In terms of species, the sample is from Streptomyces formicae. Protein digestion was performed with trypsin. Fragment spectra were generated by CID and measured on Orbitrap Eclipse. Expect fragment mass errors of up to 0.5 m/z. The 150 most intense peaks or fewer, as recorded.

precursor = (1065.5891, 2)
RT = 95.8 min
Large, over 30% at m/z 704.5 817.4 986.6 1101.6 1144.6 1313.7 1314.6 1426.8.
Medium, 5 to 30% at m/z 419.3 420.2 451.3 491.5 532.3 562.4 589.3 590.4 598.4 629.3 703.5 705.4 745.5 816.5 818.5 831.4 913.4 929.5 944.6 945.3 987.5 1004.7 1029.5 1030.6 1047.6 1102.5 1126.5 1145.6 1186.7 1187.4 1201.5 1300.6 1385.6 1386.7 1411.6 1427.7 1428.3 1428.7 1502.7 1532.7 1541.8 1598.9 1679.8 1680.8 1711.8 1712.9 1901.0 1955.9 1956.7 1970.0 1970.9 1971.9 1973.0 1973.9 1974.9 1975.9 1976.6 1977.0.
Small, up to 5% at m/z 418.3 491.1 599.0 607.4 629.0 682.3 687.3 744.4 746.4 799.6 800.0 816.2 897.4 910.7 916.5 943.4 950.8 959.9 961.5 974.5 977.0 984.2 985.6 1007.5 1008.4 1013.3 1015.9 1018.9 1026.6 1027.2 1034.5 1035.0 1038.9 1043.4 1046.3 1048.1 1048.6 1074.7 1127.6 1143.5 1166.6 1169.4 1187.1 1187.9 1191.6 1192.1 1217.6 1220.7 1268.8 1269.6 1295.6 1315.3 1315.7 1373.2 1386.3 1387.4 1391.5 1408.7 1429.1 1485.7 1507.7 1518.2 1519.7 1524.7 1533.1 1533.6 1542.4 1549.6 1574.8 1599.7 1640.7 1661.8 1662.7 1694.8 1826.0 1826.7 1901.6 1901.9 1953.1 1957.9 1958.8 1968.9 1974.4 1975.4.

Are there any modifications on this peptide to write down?
Yes, it carries a TMTpro tag on the N-terminus and a TMTpro tag on K14.

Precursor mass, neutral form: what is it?
Mass (neutral) 2129.164 Da, computed as (m/z − 1.00728) × 2.

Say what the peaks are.
451.3 [y1 +K(tmtpro)] | 598.4 [y2 +F] | 745.5 [y3 +F] | 816.5 [y4 +A] | 929.5 [y5 +I] | 986.6 [y6 +G] | 1101.6 [y7 +D] | 1313.7 [y9 +PD] | 1426.8 [y10 +L] | 1541.8 [y11 +D] | 1598.9 [y12 +G] | 1711.8 [y13 +L] | 419.3 [b1 +(tmtpro)-N] | 532.3 [b2 +L] | 589.3 [b3 +G] | 704.5 [b4 +D] | 817.4 [b5 +L] | 1029.5 [b7 +PD] | 1144.6 [b8 +D] | 1201.5 [b9 +G] | 1385.6 [b11 +IA] | 1532.7 [b12 +F] | 1679.8 [b13 +F] | 1295.6 [y9-18] | 1408.7 [y10-18] | 1694.8 [y13-17] | 687.3 [b4-17] | 897.4 [b6-17] | 1126.5 [b8-18] | 1661.8 [b13-18] | 1662.7 [b13-17] | 705.4 [b4+i] | 746.4 [y3+i] | 818.5 [b5+i] | 987.5 [y6+i] | 1030.6 [b7+i] | 1102.5 [y7+i] | 1145.6 [b8+i] | 1427.7 [y10+i] | 1599.7 [y12+i] | 1680.8 [b13+i] | 1712.9 [y13+i]

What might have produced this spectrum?
(tmtpro)-NLGDLPDDGIAFFK(tmtpro)
Confidence: 99%
Other candidates: n/a

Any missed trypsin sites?
The peptide contains none.

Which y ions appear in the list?
y1, y2, y3, y4, y5, y6, y7, y9, y10, y11, y12 and y13.

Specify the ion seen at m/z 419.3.
The signal at m/z 419.3 is annotated b1: the first residue (N), charge 1+.